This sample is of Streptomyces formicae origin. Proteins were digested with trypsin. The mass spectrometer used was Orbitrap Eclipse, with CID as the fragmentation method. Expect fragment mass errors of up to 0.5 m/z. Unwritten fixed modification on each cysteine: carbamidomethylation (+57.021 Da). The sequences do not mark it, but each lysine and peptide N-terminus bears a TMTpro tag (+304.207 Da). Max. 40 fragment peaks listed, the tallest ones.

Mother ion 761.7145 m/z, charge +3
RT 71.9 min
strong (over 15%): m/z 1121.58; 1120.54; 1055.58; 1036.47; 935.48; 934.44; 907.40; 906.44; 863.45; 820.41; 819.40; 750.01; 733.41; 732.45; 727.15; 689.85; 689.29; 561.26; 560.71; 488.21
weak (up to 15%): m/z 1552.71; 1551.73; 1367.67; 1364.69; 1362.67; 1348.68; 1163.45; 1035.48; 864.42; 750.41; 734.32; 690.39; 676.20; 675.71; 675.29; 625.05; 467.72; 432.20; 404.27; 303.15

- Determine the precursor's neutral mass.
  Computed: 2282.122 Da. Method: (m/z − 1.00728) × 3.

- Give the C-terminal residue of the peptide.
  Arginine, R.

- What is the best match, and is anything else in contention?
  VSGDTVAWQESSPFGQQR (prob. 0.99)

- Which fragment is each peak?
  303.15 [y(2)+] | 404.27 [b(1)+] | 432.20 [b(6)++] | 467.72 [b(7)++] | 488.21 [y(4)+] | 560.71 [b(8)++] | 625.05 [b(9)++] | 675.71 [y(11)++] | 689.85 [b(10)++] | 732.45 [y(6)+] | 819.40 [y(7)+] | 820.41 [y(7)+ isotope] | 863.45 [b(6)+] | 864.42 [b(6)+ isotope] | 906.44 [y(8)+] | 907.40 [y(8)+ isotope] | 934.44 [b(7)+] | 935.48 [b(7)+ isotope] | 1035.48 [y(9)+] | 1120.54 [b(8)+] | 1121.58 [b(8)+ isotope] | 1163.45 [y(10)+] | 1551.73 [b(12)+] | 1552.71 [b(12)+ isotope]

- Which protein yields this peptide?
  Zinc metalloproteinase / aureolysin (KY5_6977c, A0A291QKM1), residues 732 to 749.